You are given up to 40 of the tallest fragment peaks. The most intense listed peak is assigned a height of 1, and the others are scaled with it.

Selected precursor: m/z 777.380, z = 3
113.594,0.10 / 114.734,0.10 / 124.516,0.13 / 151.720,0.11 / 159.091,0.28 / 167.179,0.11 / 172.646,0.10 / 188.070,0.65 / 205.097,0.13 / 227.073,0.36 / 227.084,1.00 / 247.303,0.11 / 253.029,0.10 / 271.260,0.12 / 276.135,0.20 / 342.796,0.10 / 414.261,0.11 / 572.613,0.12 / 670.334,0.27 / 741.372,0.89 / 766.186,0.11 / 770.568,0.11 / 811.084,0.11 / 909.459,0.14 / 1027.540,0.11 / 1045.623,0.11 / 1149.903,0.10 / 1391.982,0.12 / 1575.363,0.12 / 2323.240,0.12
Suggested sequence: (+304.21)-YDSAPATDGSGTALGWTVAW [good, 90%]
Theoretical neutral mass: 2329.1187 Da; Intensity explained: 30%; From protein: Streptavidin (P22629); Location: 84-103; Organism: Streptomyces avidinii
Peak annotations: 205.10 [y1] | 276.14 [y2] | 670.33 [b3] | 741.37 [b4] | 909.46 [b6] | 159.09 [Imm-W]

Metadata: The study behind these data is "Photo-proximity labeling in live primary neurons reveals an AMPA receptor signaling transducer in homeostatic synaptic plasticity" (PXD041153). The origin of the sample is Rattus norvegicus. The sample: material: primary neurons. The protease used was trypsin. MS used: Orbitrap Exploris 480. Peaks come from MaxQuant's processed lists, in which most multiply charged fragments are given as 1+.